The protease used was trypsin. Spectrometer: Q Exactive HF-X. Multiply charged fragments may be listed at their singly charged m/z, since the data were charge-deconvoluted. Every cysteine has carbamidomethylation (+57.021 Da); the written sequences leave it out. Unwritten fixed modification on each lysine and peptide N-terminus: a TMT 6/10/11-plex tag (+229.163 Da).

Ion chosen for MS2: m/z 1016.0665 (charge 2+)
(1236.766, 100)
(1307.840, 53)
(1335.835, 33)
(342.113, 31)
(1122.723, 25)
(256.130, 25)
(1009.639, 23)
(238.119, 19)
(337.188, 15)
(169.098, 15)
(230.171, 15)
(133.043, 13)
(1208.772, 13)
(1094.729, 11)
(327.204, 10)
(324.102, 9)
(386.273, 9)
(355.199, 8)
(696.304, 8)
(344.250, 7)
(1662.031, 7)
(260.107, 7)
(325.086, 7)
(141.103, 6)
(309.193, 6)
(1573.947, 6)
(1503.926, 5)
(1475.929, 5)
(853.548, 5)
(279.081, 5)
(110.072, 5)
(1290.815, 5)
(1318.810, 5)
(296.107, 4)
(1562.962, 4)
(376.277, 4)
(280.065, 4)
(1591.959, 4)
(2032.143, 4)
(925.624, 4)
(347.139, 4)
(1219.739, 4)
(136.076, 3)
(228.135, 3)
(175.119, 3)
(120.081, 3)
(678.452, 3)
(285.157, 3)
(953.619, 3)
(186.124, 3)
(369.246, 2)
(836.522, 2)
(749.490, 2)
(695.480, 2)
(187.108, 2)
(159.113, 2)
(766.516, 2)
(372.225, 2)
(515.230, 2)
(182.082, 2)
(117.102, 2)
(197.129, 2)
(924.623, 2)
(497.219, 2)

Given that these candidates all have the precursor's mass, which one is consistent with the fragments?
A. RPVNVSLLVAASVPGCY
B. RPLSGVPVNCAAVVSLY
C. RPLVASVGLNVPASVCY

Option C, RPLVASVGLNVPASVCY.

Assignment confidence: 99%
What each peak is:
133.043 → Imm-C(cam)
136.076 → Imm-Y
141.103 → internal-PA-CO
159.113 → internal-SV-CO
169.098 → internal-PA
182.082 → y1
187.108 → internal-SV
197.129 → internal-VP
228.135 → internal-LN
230.171 → intact tag
238.119 → internal-PAS-H2O
256.130 → internal-PAS
260.107 → internal-VC
285.157 → internal-GLN
324.102 → y2-H2O
327.204 → internal-LNV
342.113 → y2
347.139 → internal-SVC
355.199 → internal-VPAS
386.273 → b1
515.230 → internal-PASVC
678.452 → b4-NH3
695.480 → b4
696.304 → y6
749.490 → b5-NH3
766.516 → b5
836.522 → b6-NH3
853.548 → b6
1009.639 → b8
1094.729 → a9
1122.723 → b9
1208.772 → a10
1219.739 → b10-NH3
1236.766 → b10
1307.840 → a11
1318.810 → b11-NH3
1335.835 → b11
1475.929 → a13
1503.926 → b13